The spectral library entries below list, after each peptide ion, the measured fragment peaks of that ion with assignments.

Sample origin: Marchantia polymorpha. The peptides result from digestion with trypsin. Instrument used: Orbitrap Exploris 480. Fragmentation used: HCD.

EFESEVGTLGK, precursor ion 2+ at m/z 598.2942
120.081	820	immonium F
129.102	181	y1-H2O
133.060	240	?
147.112	151	y1
186.091	90	?
186.124	101	y2-H2O
197.128	139	int(TL-H2O)
199.071	279	int(ES-H2O)
204.134	473	y2
215.139	312	int(TL)
217.082	180	int(ES)
231.112	990	?
249.123	999	a2
259.107	369	b2-H2O
277.118	226	b2
317.218	363	y3
328.113	94	?
388.149	137	b3-H2O
418.265	127	y4
457.172	111	?
457.276	116	y5-H2O
475.183	88	b4-H2O
475.287	650	y5
574.355	527	y6
586.213	98	?
655.280	218	?
685.386	95	y7-H2O
703.396	201	y7
726.317	197	?
731.307	93	?
749.317	218	?
772.418	95	y8-H2O
790.429	669	y8
840.359	164	?
889.410	169	?
901.462	175	y9-H2O
917.406	132	?
919.471	368	y9
937.376	182	?
954.402	281	?
Reliability: almost certain

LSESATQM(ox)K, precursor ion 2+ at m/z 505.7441
125.107	131	?
129.102	652	y1-H2O
130.086	180	y1-NH3
147.112	590	y1
173.128	942	a2
183.113	366	b2-H2O
189.087	217	int(SE-CO)
199.071	172	int(SE-H2O)
201.123	630	b2
217.082	237	int(SE)
230.113	148	int(TQ)
230.149	371	y2-CH4SO
233.131	163	?
246.181	208	?
248.160	781	?
258.108	230	?
261.126	160	?
294.147	533	y2
312.155	214	b3-H2O
319.196	157	?
341.145	267	?
359.156	218	?
376.218	287	?
404.195	206	y3-H2O
405.180	145	y3-NH3
442.302	467	?
459.255	251	y4-CH4SO
487.250	999	?
523.253	488	y4
530.293	203	y5-CH4SO
594.290	293	y5
617.324	547	y6-CH4SO
681.322	696	y6
728.356	202	?
746.367	587	y7-CH4SO
792.355	182	y7-H2O
810.364	516	y7
833.398	717	y8-CH4SO
879.385	153	y8-H2O
897.396	897	y8
Reliability: almost certain

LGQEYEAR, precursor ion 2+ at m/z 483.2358
129.066	35	?
129.102	74	?
130.086	37	?
136.076	175	immonium Y
143.118	96	a2
147.113	46	?
158.092	55	y1-NH3
169.060	58	?
171.113	152	b2
175.119	193	y1
186.087	104	int(GQ)
188.139	57	?
213.086	34	?
229.129	53	y2-NH3
240.097	30	int(QE-H2O)
241.081	41	?
246.156	397	y2
258.108	41	int(QE)
269.634	44	y4^2
293.113	45	int(EY)
298.103	32	?
299.171	76	b3
315.129	41	int(GQE)
357.188	35	y3-H2O
375.198	184	y3
389.179	251	y6-H2O^2
404.144	33	?
523.261	56	?
538.261	459	y4
619.282	74	?
622.330	39	?
649.293	92	y5-H2O
650.283	39	y5-NH3
667.303	505	y5
777.353	43	y6-H2O
778.336	128	y6-NH3
795.362	200	y6
817.344	50	?
835.357	206	y7-NH3
852.383	999	y7
Reliability: almost certain

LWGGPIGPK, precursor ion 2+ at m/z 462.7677
122.096	25	?
129.102	38	y1-H2O
130.065	70	?
131.070	47	?
132.080	127	?
141.102	612	?
147.112	36	y1
149.081	29	?
159.091	178	immonium W
163.011	25	?
170.060	76	?
175.119	33	?
183.149	40	?
183.894	27	?
187.087	128	?
187.144	36	?
212.102	37	int(GGP)
226.156	31	y2-H2O
234.581	28	?
244.165	147	y2
269.193	28	?
272.175	235	a2
297.192	45	?
301.186	286	y3
354.213	57	?
366.599	26	?
382.205	34	?
397.712	179	y8-NH3^2
403.048	25	?
472.898	29	?
511.322	75	y5
568.344	81	y6
619.332	26	?
625.299	34	?
625.365	999	y7
793.360	54	?
811.444	307	y8
837.382	45	?
912.558	32	?
915.671	26	?
Reliability: almost certain

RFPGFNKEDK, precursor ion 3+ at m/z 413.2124
120.081	592	immonium F
129.102	257	y1-H2O
130.086	129	y1-NH3
136.075	221	?
140.070	156	?
143.081	196	?
143.117	57	?
147.112	147	y1
158.081	57	?
171.112	71	?
175.119	172	?
185.092	136	?
187.144	60	?
193.097	87	?
195.076	55	?
200.103	67	?
203.102	95	?
213.087	137	?
226.118	107	?
276.182	55	a2
304.177	228	b2
338.182	66	?
373.169	85	y3-H2O
407.540	55	prec-NH3^3
425.213	165	?
430.256	81	a4
458.250	413	b4
462.266	256	?
464.224	59	?
482.235	999	?
519.278	70	y4
577.323	101	a5
595.319	428	?
605.319	111	b5
614.350	54	?
625.328	89	?
633.320	60	y5
682.351	498	?
719.361	68	b6
753.386	78	?
Reliability: highly likely

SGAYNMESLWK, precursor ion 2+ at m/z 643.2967
129.102	72	y1-H2O
130.086	95	y1-NH3
136.075	999	immonium Y
145.061	597	b2
147.113	183	y1
159.091	142	immonium W
171.076	188	?
207.112	173	int(AY-CO)
216.098	349	b3
233.092	33	?
235.107	36	int(AY)
246.090	59	int(NM)
261.088	49	int(ME)
278.113	106	int(YN)
285.119	38	?
285.155	33	?
288.170	31	?
313.114	36	?
316.165	43	y2-NH3
330.111	33	int(MES-H2O)
333.191	374	y2
348.121	43	int(MES)
351.166	56	?
375.133	44	int(NME)
398.238	40	?
443.195	35	?
444.155	65	?
446.275	88	y3
448.181	50	?
462.164	44	int(NMES)
476.177	87	b5-NH3
533.307	217	y4
557.238	60	?
607.215	36	b6-NH3
662.350	199	y5
793.390	270	y6
890.408	81	y7-NH3
907.433	428	y7
1070.496	196	y8
1141.536	38	y9
Reliability: almost certain